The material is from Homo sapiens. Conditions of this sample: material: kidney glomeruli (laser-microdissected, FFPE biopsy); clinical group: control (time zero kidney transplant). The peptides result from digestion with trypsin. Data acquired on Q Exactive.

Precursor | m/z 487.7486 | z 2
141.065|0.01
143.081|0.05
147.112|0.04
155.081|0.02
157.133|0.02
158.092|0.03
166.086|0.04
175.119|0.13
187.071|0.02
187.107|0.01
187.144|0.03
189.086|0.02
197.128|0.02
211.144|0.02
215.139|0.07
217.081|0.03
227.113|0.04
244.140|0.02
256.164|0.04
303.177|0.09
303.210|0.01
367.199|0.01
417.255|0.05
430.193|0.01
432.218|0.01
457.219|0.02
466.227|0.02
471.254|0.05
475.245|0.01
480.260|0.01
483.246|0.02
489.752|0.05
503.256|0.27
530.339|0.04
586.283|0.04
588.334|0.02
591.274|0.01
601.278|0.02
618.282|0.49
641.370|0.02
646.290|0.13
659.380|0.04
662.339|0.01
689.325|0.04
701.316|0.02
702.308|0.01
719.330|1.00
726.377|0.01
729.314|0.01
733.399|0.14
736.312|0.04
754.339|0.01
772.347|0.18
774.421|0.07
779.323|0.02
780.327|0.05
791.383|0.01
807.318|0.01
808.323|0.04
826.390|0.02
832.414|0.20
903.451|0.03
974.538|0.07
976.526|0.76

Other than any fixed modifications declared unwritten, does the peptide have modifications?
No modification to report.

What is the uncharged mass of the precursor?
Take the m/z, subtract 1.00728, multiply what remains by 2, and you get 973.483 Da.

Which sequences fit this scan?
{"AAITDAEQR": "99%"}

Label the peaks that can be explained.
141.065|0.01 ?
143.081|0.05 b2
147.112|0.04 ?
155.081|0.02 ?
157.133|0.02 ?
158.092|0.03 y1-NH3
166.086|0.04 ?
175.119|0.13 y1
187.071|0.02 int. DA
187.107|0.01 ?
187.144|0.03 int. IT-CO
189.086|0.02 int. TD-CO
197.128|0.02 int. IT-H2O
211.144|0.02 ?
215.139|0.07 int. IT
217.081|0.03 int. TD
227.113|0.04 ?
244.140|0.02 ?
256.164|0.04 b3
303.177|0.09 y2
303.210|0.01 ?
367.199|0.01 ?
417.255|0.05 ?
430.193|0.01 ?
432.218|0.01 y3
457.219|0.02 ?
466.227|0.02 ?
471.254|0.05 ?
475.245|0.01 ?
480.260|0.01 ?
483.246|0.02 ?
489.752|0.05 ?
503.256|0.27 y4
530.339|0.04 ?
586.283|0.04 ?
588.334|0.02 ?
591.274|0.01 ?
601.278|0.02 ?
618.282|0.49 y5
641.370|0.02 ?
646.290|0.13 ?
659.380|0.04 ?
662.339|0.01 ?
689.325|0.04 ?
701.316|0.02 y6-H2O
702.308|0.01 y6-NH3
719.330|1.00 y6
726.377|0.01 ?
729.314|0.01 ?
733.399|0.14 ?
736.312|0.04 ?
754.339|0.01 ?
772.347|0.18 ?
774.421|0.07 ?
779.323|0.02 ?
780.327|0.05 ?
791.383|0.01 ?
807.318|0.01 ?
808.323|0.04 ?
826.390|0.02 ?
832.414|0.20 y7
903.451|0.03 y8
974.538|0.07 ?
976.526|0.76 ?

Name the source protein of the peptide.
Keratin, type II cytoskeletal 78 (KRT78, Q8N1N4), residues 355 to 363.

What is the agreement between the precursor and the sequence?
The mass error is -0.2 ppm, as the calculated m/z is 487.7487.